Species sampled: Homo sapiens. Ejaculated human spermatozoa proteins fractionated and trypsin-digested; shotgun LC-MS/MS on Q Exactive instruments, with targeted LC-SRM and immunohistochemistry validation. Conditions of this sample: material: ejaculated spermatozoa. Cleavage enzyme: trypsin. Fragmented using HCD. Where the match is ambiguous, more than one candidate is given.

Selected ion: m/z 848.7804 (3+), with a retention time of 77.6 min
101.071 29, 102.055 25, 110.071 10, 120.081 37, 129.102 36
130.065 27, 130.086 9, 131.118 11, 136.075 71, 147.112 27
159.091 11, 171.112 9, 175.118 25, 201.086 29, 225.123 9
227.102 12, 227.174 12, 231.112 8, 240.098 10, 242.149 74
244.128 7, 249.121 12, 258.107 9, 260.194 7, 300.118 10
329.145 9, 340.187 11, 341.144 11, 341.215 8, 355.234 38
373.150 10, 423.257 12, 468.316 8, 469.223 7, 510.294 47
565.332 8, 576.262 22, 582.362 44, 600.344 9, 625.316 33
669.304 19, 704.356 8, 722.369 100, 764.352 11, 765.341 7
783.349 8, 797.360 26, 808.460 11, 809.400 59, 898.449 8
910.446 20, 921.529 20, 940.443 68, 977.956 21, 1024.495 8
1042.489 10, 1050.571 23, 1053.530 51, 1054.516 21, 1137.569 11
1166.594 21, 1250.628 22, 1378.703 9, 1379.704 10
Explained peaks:
147.11: y1
260.19: y2
423.26: y3
510.29: y4
625.32: y5
722.37: y6
809.40: y7
940.44: y8
1053.53: y9
1166.59: y10
242.15: b2
355.23: b3
468.32: b4
582.36: b5
808.46: b7
921.53: b8
1050.57: b9
1378.70: b12
129.10: y1-H2O
130.09: y1-NH3
704.36: y6-H2O
225.12: b2-NH3
565.33: b5-NH3
201.09: internal-EA
227.10: internal-PE
227.17: internal-LL
240.10: internal-EQ-H2O
258.11: internal-EQ
300.12: internal-SPN[Deamidated]
329.15: internal-AEQ
340.19: internal-PEI
341.14: internal-NPE
341.22: internal-LLN
469.22: internal-PEIE
576.26: internal-PN[Deamidated]SYI
669.30: internal-PEIEAE
101.07: imm. Q
102.06: imm. E
136.08: imm. Y
1379.70: b12 isotope
Ranked matches: {"LQLLNPEIEAEQILMSPN[Deamidated]SYIK": "99%"}
Modifications: deamidation on N18 | Chemical formula: C114H186N26O37S | Precursor mass error: +0.0 ppm | Share of listed intensity explained: 75% | Cleavages seen: 17 of 21 | Residues whose order the peaks leave open: L1-Q2, P6-E7, A10-Q12